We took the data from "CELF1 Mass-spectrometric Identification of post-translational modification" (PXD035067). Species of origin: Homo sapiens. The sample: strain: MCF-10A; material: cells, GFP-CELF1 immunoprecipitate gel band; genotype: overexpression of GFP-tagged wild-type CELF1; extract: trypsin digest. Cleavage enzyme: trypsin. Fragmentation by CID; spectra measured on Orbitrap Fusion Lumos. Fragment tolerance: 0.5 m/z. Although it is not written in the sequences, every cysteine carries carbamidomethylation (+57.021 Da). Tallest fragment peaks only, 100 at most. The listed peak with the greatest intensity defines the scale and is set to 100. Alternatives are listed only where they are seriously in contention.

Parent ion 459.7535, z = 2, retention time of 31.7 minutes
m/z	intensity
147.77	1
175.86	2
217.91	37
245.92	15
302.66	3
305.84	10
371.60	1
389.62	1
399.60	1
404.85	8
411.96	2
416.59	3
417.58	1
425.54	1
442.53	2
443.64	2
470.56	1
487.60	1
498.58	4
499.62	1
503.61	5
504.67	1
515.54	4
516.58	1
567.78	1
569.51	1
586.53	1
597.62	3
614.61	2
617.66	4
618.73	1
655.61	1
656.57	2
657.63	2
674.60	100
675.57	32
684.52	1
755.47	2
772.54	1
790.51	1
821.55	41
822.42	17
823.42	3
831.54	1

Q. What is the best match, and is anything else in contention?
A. PFGNVVSAK
Reliability: almost certain, 99%
Not ruled out: none in contention

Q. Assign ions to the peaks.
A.
b4 416.59
b4 13C 417.58
b5-NH3 498.58
b5-NH3 13C 499.62
y5 503.61
y5 13C 504.67
b5 515.54
b5 13C 516.58
b6-NH3 597.62
b6 614.61
y6 617.66
y6 13C 618.73
y7 674.60
y7 13C 675.57
y8 821.55
y8 13C 822.42

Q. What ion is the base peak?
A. Peak at m/z 674.60, assigned y7: the last 7 residues (GNVVSAK), charge 1+.